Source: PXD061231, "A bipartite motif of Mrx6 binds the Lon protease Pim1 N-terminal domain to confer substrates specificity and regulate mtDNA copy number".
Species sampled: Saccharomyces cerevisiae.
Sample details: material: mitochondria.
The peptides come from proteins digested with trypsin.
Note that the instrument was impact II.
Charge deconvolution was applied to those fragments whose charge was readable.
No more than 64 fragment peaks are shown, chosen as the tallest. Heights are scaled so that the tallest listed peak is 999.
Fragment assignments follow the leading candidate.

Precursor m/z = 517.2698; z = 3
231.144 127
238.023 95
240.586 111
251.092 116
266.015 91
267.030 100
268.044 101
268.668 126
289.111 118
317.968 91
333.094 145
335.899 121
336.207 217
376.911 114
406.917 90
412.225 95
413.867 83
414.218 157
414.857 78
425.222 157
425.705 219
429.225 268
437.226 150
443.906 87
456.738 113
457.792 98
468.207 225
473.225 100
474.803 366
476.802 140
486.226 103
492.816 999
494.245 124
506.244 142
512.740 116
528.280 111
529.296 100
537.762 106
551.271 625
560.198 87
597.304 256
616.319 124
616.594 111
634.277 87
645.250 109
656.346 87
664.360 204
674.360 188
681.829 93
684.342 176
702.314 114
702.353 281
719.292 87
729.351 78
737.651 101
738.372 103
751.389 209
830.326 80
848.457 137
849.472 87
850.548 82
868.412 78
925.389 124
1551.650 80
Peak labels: 551.271 [y5], 664.360 [y6 +I], 751.389 [y7 +S], 848.457 [y8 +P], 429.225 [b4], 528.280 [b5 +V], 702.353 [b7 +SS], 597.304 [b6-H2O], 684.342 [b7-H2O], 868.412 [b9-H2O], 674.360 [a7]
Candidate sequences:
1) NRASVSSPSISTTSR - 90%
Mods: none
Molecular formula: C61H108N22O25
Intensity explained: 26%
Source protein: Serine/threonine-protein kinase PKH1 (PKH1, Q03407)
Species: Saccharomyces cerevisiae
Observed mass: 1548.788 Da